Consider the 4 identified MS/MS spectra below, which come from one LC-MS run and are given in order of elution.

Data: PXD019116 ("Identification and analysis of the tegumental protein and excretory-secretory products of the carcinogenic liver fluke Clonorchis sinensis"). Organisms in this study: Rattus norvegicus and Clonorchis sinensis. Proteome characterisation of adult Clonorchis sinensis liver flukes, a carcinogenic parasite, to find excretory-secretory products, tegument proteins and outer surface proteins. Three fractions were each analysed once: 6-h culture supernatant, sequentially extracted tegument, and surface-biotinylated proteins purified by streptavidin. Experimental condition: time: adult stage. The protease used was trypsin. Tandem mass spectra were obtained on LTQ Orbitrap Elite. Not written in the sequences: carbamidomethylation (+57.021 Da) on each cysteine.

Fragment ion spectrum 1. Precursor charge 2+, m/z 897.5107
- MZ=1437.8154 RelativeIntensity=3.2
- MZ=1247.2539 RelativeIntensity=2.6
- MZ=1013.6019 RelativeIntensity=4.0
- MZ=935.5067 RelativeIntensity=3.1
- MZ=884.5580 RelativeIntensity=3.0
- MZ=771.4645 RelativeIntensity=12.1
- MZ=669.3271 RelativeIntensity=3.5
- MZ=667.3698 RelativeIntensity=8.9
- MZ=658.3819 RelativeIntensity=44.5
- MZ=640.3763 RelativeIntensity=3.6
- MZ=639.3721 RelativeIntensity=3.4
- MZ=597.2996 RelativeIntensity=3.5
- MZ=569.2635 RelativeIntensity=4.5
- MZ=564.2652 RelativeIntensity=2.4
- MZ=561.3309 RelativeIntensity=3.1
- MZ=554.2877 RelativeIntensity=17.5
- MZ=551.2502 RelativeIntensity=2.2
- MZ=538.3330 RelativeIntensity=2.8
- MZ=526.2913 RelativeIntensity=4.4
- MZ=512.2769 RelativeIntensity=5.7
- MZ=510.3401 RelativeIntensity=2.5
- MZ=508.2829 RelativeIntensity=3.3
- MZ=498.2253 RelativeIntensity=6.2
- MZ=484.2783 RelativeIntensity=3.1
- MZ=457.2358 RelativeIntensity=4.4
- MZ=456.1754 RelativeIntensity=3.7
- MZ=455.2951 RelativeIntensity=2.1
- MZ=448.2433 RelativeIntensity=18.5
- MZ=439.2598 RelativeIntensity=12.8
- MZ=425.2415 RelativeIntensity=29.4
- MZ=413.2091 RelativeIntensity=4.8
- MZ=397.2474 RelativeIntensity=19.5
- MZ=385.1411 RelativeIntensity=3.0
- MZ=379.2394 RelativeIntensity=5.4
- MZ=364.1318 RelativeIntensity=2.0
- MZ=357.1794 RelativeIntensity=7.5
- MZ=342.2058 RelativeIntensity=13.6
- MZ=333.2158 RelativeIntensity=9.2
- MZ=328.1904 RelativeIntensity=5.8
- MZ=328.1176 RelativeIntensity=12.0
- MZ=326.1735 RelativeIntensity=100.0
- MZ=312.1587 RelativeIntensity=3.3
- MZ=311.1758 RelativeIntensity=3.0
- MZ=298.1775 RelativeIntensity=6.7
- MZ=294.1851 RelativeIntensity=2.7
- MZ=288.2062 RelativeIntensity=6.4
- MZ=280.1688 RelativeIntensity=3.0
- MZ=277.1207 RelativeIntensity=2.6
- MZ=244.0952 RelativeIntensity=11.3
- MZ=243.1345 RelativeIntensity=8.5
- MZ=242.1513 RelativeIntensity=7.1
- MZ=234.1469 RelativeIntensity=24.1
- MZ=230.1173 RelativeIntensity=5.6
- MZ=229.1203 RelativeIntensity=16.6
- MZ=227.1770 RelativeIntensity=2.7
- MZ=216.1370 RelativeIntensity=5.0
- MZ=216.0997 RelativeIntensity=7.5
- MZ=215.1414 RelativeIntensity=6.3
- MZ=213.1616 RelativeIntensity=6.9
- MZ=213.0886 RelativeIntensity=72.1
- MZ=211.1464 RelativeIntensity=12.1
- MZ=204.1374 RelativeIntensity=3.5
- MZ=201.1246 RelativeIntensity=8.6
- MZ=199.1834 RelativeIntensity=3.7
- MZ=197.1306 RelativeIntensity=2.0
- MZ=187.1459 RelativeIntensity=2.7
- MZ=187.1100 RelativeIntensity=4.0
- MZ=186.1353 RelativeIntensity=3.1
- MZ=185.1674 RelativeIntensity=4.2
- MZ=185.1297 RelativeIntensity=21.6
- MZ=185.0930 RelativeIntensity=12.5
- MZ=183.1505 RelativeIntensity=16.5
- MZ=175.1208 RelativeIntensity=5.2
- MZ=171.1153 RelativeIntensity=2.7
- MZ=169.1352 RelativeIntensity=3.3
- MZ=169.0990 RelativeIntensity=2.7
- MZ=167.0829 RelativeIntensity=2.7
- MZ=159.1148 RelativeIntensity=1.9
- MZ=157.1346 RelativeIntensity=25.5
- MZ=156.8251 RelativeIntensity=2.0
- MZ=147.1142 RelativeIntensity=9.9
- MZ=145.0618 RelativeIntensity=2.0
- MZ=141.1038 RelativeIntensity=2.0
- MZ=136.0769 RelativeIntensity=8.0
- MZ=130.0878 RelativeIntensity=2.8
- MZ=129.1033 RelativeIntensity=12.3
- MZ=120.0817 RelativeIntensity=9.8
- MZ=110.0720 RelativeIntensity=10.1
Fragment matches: 326.1735: int. PDL | 658.3819: y6 | 425.2415: int. PDLV | 157.1346: a2 | 234.1469: y2 | 185.1297: b2 | 448.2433: y4 | 554.2877: int. PDLVE | 342.2058: int. LVE | 439.2598: int. LPID | 129.1033: y1-H2O | 771.4645: y7 | 328.1176: int. DPD | 244.0952: int. AGD | 147.1142: y1 | 333.2158: y3 | 667.3698: int. PDLVEI | 357.1794: b4 | 242.1513: b3 | 328.1904: int. DLV | 512.2769: int. PIDVS | 216.1370: y2-H2O | 569.2635: b6 | 457.2358: int. DLVE | 1013.6019: y9 | 640.3763: y6-H2O | 1437.8154: y13 | 186.1353: b2 isotope | 561.3309: y5 | 385.1411: int. GDPD | 884.5580: y8 | 130.0878: y1-NH3 | 551.2502: b6-H2O
Likeliest peptide: LAGDPDLVEILPIDVSK (99%)
Modifications: none | Theoretical neutral mass: 1792.9822 Da

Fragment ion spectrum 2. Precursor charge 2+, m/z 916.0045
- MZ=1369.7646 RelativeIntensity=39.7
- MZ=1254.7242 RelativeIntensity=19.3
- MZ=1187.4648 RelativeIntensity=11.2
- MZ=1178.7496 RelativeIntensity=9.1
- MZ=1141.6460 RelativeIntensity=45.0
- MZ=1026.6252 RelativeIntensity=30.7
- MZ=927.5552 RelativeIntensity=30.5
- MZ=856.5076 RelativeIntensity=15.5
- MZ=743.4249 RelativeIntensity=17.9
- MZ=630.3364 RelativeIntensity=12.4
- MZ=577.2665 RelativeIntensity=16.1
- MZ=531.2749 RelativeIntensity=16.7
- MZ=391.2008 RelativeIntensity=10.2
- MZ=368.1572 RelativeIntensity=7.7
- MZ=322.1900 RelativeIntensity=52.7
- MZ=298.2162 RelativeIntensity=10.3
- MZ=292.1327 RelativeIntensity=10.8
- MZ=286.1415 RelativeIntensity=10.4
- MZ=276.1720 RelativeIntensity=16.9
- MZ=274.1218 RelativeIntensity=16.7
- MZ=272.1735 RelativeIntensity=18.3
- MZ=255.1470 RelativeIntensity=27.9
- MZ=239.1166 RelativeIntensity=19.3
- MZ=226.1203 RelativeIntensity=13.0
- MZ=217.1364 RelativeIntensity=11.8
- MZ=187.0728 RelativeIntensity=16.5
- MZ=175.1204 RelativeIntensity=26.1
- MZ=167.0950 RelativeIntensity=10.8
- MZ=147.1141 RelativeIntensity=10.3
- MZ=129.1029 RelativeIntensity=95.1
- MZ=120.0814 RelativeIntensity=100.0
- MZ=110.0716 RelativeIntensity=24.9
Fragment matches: 120.0814: imm(F) | 1141.6460: y11 | 1369.7646: y13 | 1026.6252: y10 | 927.5552: y9 | 255.1470: y2-NH3 | 175.1204: y1 | 1254.7242: y12 | 272.1735: y2 | 743.4249: y7 | 276.1720: int. FK | 531.2749: y5 | 187.0728: b2 | 577.2665: b5 | 856.5076: y8 | 630.3364: y6 | 286.1415: int. DVA | 298.2162: int. ALL | 391.2008: int. FKD
Likeliest peptide: DAFKDIDVALLVGAMPR (99%)
Modifications: none | Theoretical neutral mass: 1829.9710 Da

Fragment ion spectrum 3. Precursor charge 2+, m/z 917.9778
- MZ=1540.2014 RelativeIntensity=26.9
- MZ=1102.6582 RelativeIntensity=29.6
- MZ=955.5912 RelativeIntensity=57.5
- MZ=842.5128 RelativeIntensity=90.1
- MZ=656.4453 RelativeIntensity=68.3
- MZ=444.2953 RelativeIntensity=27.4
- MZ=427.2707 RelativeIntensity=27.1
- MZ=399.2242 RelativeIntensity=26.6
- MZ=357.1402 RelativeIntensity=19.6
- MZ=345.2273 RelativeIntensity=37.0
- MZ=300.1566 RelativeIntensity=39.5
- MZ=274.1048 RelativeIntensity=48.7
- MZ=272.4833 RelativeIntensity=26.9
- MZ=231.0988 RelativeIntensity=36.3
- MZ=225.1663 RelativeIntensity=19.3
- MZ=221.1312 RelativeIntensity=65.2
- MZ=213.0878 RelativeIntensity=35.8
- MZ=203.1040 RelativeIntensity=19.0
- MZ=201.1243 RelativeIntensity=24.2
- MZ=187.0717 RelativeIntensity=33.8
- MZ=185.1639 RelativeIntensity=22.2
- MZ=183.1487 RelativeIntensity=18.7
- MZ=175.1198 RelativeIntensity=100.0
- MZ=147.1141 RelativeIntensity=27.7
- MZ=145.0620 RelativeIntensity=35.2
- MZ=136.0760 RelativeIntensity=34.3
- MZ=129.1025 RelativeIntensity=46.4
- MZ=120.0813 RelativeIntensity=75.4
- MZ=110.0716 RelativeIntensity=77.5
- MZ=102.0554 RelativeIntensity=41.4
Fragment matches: 175.1198: y1 | 842.5128: y8 | 120.0813: imm(F) | 656.4453: y6 | 955.5912: y9 | 274.1048: b3 | 102.0554: imm(E) | 300.1566: int. IAD | 345.2273: y3 | 231.0988: int. ET | 213.0878: int. ET-H2O | 145.0620: b2 | 187.0717: int. GE | 1102.6582: y10 | 444.2953: y4 | 427.2707: y4-NH3 | 399.2242: int. ADLV | 357.1402: b4-H2O | 203.1040: int. ET-CO
Likeliest peptide: SGETEDNFIADLVVGLR (99%)
Modifications: none | Theoretical neutral mass: 1833.9109 Da

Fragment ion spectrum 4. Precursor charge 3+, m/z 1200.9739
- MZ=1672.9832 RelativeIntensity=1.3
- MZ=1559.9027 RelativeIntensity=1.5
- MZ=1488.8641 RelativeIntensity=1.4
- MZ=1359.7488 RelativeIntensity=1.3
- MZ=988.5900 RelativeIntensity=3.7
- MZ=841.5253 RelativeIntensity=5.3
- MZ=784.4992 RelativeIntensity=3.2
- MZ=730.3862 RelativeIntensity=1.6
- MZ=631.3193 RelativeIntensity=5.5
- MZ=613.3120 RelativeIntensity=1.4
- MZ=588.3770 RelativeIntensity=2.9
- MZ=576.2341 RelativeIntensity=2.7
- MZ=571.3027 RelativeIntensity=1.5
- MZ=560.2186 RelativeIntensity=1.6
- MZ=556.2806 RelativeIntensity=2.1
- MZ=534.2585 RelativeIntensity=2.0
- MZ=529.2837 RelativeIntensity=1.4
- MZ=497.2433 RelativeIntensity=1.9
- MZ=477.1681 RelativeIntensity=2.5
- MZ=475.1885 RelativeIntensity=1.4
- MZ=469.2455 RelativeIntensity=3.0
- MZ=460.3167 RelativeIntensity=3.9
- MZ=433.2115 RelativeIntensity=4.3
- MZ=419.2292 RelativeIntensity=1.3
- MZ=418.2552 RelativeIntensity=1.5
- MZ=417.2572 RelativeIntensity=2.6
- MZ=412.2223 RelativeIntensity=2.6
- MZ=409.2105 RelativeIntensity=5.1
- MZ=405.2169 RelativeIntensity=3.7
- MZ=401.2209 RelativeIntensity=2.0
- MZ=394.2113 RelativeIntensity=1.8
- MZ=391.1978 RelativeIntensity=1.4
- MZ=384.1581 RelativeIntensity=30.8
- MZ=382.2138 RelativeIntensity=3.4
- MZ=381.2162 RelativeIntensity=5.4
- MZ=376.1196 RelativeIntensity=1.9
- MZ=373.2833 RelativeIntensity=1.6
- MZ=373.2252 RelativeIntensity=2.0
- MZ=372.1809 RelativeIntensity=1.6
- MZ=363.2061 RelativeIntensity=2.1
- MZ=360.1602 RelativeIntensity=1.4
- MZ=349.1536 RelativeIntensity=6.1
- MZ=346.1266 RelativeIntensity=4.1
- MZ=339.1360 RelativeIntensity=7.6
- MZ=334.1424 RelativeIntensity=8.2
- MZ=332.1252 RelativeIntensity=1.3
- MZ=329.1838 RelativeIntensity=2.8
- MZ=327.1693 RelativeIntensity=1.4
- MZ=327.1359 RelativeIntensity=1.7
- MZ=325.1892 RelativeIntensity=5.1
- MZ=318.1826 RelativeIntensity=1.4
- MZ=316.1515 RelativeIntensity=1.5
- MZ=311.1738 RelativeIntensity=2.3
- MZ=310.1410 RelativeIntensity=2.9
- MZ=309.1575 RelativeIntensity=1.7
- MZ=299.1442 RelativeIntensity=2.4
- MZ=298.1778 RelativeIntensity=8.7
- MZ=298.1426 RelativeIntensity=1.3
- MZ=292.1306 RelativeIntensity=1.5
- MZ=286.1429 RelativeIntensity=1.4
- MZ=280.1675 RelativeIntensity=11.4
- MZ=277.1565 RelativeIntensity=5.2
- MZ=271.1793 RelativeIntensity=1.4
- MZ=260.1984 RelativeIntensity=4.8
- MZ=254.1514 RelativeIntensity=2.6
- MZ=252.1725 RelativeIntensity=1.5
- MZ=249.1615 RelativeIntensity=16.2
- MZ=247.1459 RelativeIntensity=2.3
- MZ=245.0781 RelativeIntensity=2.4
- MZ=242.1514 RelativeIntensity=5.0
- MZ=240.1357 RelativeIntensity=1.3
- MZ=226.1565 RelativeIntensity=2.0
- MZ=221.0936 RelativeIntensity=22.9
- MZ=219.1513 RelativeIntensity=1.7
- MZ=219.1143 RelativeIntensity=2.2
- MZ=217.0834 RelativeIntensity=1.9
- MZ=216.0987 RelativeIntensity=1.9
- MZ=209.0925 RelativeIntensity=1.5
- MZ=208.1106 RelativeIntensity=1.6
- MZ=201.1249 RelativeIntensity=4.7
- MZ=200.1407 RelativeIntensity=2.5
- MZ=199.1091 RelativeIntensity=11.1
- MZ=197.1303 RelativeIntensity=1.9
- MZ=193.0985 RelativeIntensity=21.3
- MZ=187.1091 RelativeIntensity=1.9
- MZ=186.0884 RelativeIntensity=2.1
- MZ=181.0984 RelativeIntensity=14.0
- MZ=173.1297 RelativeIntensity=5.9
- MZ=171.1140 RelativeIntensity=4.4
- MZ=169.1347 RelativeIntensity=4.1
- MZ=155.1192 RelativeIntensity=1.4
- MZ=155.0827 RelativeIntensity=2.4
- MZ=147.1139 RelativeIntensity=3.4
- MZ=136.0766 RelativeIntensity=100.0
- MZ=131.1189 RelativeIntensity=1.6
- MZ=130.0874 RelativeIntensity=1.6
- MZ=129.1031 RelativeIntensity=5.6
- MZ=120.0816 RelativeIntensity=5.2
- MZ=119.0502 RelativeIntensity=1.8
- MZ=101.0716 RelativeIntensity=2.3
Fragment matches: 136.0766: imm(Y) | 384.1581: b3 | 221.0936: b2 | 193.0985: a2 | 249.1615: int. YI-CO | 181.0984: int. PT-H2O | 280.1675: int. PTV-H2O | 199.1091: int. PT | 298.1778: int. PTV | 334.1424: int. FAD | 173.1297: int. TV-CO | 129.1031: y1-H2O | 841.5253: y8 | 120.0816: imm(F) | 277.1565: int. YI | 325.1892: int. PVQ | 242.1514: int. IQ | 260.1984: y2 | 201.1249: int. TV | 171.1140: int. PT-CO | 433.2115: int. VFAD | 346.1266: int. TDE | 169.1347: int. PV-CO | 460.3167: y4 | 405.2169: int. YIQ | 988.5900: y9 | 147.1139: y1 | 382.2138: int. GPVQ | 784.4992: y7 | 469.2455: a4 | 588.3770: y5 | 329.1838: int. AKE | 412.2223: int. PVQS | 254.1514: int. GPV | 200.1407: int. AK | 477.1681: int. TDEM | 155.0827: int. GP | 245.0781: int. DE | 247.1459: int. VF | 101.0716: imm(Q) | 311.1738: int. AKE-H2O | 219.1143: int. FA | 401.2209: int. FGPV | 497.2433: b4 | 217.0834: int. TD | 376.1196: int. DEM | 216.0987: int. QS | 197.1303: int. PV | 219.1513: int. VF-CO | 309.1575: int. QPT-H2O | 327.1359: int. YY | 373.2833: y3 | 130.0874: y1-NH3 | 372.1809: int. EEI | 316.1515: int. DVT | 286.1429: int. ADV | 318.1826: int. VFA | 327.1693: int. QPT | 360.1602: int. EMV | 475.1885: int. DEMV | 298.1426: int. DVT-H2O | 419.2292: int. TVFA
Likeliest peptide: GYYIQPTVFADVTDEMVIAKEEIFGPVQSILK (90%)
Modifications: none | Theoretical neutral mass: 3599.8473 Da